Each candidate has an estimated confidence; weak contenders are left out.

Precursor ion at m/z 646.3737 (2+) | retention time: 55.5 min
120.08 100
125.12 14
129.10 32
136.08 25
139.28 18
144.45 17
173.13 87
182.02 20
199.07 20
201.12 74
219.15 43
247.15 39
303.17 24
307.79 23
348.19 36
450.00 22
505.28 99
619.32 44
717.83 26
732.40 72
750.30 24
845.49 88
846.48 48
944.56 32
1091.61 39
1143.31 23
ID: SIFVIINPFGGK
Conf.: 99%
Chemical formula: C63H98N14O15; Calculated monoisotopic mass: 1290.7336 Da; Precursor error: -0.6 ppm; Matched intensity: 72%; Bond coverage: 6 of 11; Source protein: Sphingoid long chain base kinase 5 (LCB5, Q06147); Residues whose order the peaks leave open: S1-I2, P8-K12
Peak identities: [(505.28, "y(5)"), (619.32, "y(6)"), (732.40, "y(7)"), (845.49, "y(8)"), (944.56, "y(9)"), (1091.61, "y(10)"), (201.12, "b(2)"), (348.19, "b(3)"), (129.10, "y(1)-H2O"), (173.13, "a(2)"), (219.15, "internal FV-CO"), (247.15, "internal FV"), (120.08, "imm(F)")]

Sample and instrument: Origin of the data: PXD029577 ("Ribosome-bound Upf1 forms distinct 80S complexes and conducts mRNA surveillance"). The sample under study is from Saccharomyces cerevisiae. Experimental condition: method: Orbitrap Fusion Lumos, C-terminal FLAG tag dataset. Proteins were subjected to digestion with trypsin.